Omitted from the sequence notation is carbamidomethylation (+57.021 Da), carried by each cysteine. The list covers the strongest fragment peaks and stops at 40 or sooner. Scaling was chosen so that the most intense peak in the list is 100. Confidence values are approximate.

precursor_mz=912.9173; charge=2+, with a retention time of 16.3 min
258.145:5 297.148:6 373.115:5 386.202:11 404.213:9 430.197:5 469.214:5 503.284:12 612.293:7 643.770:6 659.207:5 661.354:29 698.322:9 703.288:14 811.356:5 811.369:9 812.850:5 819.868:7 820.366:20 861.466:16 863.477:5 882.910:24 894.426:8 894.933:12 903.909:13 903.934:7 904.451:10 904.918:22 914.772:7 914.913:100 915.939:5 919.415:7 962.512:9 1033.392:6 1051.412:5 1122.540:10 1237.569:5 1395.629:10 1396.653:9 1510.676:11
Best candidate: SVGADGTDCTSIGTVEQK (99%)
Modifications: only the fixed ones | Theoretical neutral mass: 1823.8207 Da | Error: -0.4 ppm | Explained intensity: 40% | Bonds covered: 11 of 17 | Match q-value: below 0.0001 | From protein: Death-inducer obliterator 1 (Dido1, Q8C9B9) | Position in protein: 339-356 | Measured neutral mass: 1823.820 Da
Identified fragments:
404.213  y3
503.284  y4
661.354  y6
861.466  y8
962.512  y9
1122.540  y10
1237.569  y11
1395.629  y13
698.322  y13^2
1510.676  y14
819.868  y16^2
430.197  b5
703.288  b8
1051.412  b11
258.145  y2-NH3
386.202  y3-H2O
811.356  y16-NH3^2
1033.392  b11-H2O
903.909  p-H2O^2

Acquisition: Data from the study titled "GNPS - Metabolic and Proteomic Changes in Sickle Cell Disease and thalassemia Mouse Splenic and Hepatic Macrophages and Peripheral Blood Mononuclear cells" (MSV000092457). Taxon: Mus musculus. Experimental condition: material: spleen macrophages; health: beta-thalassemia; genotype: Hbbth3/+ (heterozygous beta1/beta2 globin deletion). Enzyme used for proteolysis: trypsin. Instrument for these spectra: timsTOF Pro 2.